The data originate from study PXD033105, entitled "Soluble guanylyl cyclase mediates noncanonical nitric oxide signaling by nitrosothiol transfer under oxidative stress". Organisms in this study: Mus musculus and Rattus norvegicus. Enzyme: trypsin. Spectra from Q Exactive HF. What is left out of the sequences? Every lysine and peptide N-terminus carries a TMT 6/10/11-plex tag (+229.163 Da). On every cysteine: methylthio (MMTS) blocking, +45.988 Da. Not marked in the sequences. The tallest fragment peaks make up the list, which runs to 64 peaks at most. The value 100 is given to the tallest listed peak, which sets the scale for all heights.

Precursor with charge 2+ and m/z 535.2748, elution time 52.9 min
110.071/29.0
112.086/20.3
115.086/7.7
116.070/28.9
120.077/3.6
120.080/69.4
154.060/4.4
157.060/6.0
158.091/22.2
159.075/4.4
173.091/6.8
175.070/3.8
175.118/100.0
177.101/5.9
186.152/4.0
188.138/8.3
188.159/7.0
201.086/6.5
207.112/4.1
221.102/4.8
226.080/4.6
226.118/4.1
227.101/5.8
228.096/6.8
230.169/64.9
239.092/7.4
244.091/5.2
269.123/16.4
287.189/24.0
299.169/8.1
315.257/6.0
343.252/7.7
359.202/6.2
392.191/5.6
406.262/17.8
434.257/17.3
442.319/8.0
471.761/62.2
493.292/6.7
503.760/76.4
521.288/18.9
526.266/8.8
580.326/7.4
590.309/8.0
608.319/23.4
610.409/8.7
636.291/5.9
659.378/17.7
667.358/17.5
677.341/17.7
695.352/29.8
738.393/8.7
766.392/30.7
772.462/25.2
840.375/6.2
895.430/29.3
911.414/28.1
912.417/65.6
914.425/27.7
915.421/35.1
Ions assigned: {"y1 +R": 175.118, "y6": 636.291, "b1 +G": 287.189, "b2 +F": 434.257, "b3 +S": 521.288, "b4 +S": 608.319, "b5 +S": 695.352, "b6 +A": 766.392, "b7 +E": 895.430, "y1-NH3": 158.091, "b4-H2O": 590.309, "b5-H2O": 677.341, "a2": 406.262, "a3": 493.292, "a4": 580.326, "a5": 667.358, "a6": 738.393, "precursor-H2O++": 526.266, "Imm-R-NH3": 112.086, "Imm-F": 120.080, "cleaved tag": 230.169}
Peptide call: GFSSSAER
Conf.: 0.99
Mods: only the fixed ones | Chemical formula: C42[13C]4H73N12[15N]O16 | Monoisotopic mass: 1068.5403 Da | Precursor mass error: -4.9 ppm | Residues whose order the peaks leave open: none